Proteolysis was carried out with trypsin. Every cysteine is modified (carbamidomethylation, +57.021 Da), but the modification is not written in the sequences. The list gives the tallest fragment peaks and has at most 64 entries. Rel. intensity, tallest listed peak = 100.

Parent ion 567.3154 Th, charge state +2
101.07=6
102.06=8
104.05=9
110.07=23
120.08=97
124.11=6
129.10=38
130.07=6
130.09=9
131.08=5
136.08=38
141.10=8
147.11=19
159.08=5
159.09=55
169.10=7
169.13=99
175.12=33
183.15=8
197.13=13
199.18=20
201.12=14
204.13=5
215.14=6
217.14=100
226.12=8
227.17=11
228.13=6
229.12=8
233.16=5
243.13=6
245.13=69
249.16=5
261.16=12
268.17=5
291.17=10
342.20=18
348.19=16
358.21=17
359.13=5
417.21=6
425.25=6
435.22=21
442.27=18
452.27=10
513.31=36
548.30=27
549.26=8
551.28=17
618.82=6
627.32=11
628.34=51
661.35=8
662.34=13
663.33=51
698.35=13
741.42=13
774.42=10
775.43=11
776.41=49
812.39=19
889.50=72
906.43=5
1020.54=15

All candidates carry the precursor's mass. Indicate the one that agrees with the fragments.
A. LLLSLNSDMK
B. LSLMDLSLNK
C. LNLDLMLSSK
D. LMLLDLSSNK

LMLLDLSSNK (D).

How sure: 99%
Peak annotations:
  147.11 y1
  261.16 y2
  348.19 y3
  435.22 y4
  548.30 y5
  663.33 y6
  776.41 y7
  889.50 y8
  1020.54 y9
  245.13 b2
  358.21 b3
  129.10 y1-H2O
  130.09 y1-NH3
  417.21 y4-H2O
  217.14 a2
  342.20 internal LLD
  104.05 immonium M